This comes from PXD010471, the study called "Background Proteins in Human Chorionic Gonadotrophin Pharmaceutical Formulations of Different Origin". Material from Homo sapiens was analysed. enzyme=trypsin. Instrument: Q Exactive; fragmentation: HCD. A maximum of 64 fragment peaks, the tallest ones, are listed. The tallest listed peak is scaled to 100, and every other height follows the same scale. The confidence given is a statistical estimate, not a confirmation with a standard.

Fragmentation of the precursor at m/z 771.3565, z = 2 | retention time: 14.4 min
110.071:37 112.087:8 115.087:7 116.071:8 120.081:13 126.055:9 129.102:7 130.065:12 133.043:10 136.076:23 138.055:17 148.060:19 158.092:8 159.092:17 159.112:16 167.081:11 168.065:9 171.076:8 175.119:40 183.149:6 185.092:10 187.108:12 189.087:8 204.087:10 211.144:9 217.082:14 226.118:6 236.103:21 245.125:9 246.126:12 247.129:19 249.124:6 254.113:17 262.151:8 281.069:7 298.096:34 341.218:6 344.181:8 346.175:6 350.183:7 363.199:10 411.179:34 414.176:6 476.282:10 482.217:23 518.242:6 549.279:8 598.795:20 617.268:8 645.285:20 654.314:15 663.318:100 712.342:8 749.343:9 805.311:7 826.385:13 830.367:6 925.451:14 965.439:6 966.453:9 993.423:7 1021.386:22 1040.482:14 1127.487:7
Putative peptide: TDERDVNYWTSR
Estimated confidence: 0.99
Formula: C65H96N20O24; Error: +5.1 ppm; Bonds covered: 10 of 11; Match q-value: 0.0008; Organism: Homo sapiens; Observed mass: 1540.698 Da
Ions assigned: 663.318 (y10^2+), 175.119 (y1), 136.076 (imm. Y), 598.795 (y9^2+), 159.092 (imm. W), 654.314 (y10-H2O^2+), 925.451 (y7), 217.082 (b2), 1040.482 (y8), 826.385 (y6), 363.199 (y3), 245.125 (y2-NH3), 158.092 (y1-NH3), 262.151 (y2), 712.342 (y5), 189.087 (a2), 549.279 (y4), 112.087 (imm. R-NH3), 993.423 (b8), 965.439 (a8), 830.367 (b7), 346.175 (y3-NH3)